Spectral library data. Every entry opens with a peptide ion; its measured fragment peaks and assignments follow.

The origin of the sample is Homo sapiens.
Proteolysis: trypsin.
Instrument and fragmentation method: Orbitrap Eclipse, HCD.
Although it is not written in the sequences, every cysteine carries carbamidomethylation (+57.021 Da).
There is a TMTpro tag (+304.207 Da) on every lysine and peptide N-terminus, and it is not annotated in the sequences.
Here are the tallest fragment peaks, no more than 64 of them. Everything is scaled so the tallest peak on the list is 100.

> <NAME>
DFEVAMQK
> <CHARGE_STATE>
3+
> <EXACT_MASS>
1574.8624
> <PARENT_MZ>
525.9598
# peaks
ion 120.080: 8 (imm F)
ion 136.075: 22
ion 155.081: 23
ion 159.091: 4
ion 175.118: 11
ion 181.609: 17
ion 229.099: 5
ion 230.169: 10
ion 242.112: 12
ion 281.186: 9
ion 281.678: 9 (y2-NH3++)
ion 305.213: 14 (whole tag)
ion 322.186: 40
ion 323.223: 4
ion 329.177: 6
ion 332.126: 6
ion 348.678: 4
ion 358.142: 6
ion 388.287: 6
ion 398.213: 4
ion 404.672: 6
ion 405.174: 19
ion 420.240: 12 (b1+)
ion 427.199: 4
ion 429.179: 14
ion 434.255: 4
ion 439.684: 7
ion 450.315: 4
ion 451.318: 100 (y1+)
ion 452.248: 4
ion 455.194: 35
ion 487.158: 6
ion 498.236: 26
ion 508.339: 13
ion 522.355: 5
ion 533.298: 4
ion 550.386: 14
ion 552.259: 5
ion 552.366: 5
ion 562.350: 17 (y2-NH3+)
ion 564.402: 4
ion 565.331: 6
ion 567.308: 18 (b2+)
ion 579.376: 25 (y2+)
ion 648.350: 30
ion 651.433: 7
ion 668.355: 8 (a3+)
ion 695.348: 5
ion 696.349: 98 (b3+)
ion 710.368: 4
ion 710.416: 14 (y3+)
ion 711.284: 4
ion 712.288: 10
ion 761.433: 17
ion 767.423: 5 (a4+)
ion 781.454: 5 (y4+)
ion 795.417: 31 (b4+)
ion 808.337: 14
ion 809.340: 37
ion 822.397: 6
ion 866.454: 32 (b5+)
ion 896.372: 14
ion 952.391: 5
ion 953.393: 39
//
Confidence: very strong